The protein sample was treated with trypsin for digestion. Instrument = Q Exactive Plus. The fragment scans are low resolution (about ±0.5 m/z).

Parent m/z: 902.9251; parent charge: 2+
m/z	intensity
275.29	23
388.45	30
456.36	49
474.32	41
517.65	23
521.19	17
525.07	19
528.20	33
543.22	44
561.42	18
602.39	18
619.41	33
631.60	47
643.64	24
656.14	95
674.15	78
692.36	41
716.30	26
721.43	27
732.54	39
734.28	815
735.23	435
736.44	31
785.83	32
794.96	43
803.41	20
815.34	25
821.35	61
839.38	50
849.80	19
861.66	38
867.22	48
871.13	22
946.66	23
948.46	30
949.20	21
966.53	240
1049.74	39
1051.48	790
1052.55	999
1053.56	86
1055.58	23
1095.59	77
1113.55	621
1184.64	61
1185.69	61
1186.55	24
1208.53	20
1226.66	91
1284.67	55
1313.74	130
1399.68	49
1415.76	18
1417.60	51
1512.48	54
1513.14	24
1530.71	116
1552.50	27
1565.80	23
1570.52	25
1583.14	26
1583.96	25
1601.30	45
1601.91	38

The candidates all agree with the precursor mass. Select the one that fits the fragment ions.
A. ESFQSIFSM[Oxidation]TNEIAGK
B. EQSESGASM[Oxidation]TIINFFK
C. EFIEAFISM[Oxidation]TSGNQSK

Chosen: A (ESFQSIFSM[Oxidation]TNEIAGK).

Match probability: 0.99
Fragment ions: 275.29 y3; 474.32 b4-H2O; 692.36 b6; 721.43 y13^2; 732.54 y7; 794.96 y14^2; 821.35 b7-H2O; 839.38 b7; 948.46 y9-H2O; 966.53 y9; 1055.58 b9-H2O; 1095.59 y10-H2O; 1113.55 y10; 1208.53 y11-H2O; 1226.66 y11; 1313.74 y12; 1399.68 b12-H2O; 1417.60 b12; 1530.71 b13